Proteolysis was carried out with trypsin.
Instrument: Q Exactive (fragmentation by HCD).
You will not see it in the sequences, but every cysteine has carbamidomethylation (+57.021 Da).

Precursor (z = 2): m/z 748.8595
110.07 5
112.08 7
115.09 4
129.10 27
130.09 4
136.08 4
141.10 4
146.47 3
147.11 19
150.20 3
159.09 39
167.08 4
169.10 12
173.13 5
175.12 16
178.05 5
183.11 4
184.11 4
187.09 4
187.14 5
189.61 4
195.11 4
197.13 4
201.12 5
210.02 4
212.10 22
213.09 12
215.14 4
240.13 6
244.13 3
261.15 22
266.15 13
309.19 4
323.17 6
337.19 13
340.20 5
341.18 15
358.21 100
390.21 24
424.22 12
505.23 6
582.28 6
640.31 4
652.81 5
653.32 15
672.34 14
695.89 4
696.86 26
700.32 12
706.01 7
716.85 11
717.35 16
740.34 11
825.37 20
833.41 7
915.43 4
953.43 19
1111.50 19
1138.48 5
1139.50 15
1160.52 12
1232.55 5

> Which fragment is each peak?
147.11  y1
261.15  y2
358.21  y3
672.34  y6
915.43  y9
1160.52  y12
700.32  y15++
195.11  b2
266.15  b3
337.19  b4
424.22  b5
582.28  b7
653.32  b8
825.37  b10
953.43  b12
1139.50  b13
129.10  y1-H2O
130.09  y1-NH3
244.13  y2-NH3
340.20  y3-H2O
341.18  y3-NH3
309.19  a4
740.34  parent-NH3++
141.10  internal PA-CO
169.10  internal PA
184.11  internal PN-CO
212.10  internal PN
240.13  internal PAA
159.09  immonium W

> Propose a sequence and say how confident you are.
PPAASSAAGDAGWPNK
Certainty: 99%
Other candidates: none close

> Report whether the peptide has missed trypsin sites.
Missed sites: 0.

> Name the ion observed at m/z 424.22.
Ion b5 is the peak at m/z 424.22: the first 5 residues (PPAAS), charge 1+.

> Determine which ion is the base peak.
Identity of m/z 358.21: y3 - the last 3 residues (PNK), charge 1+.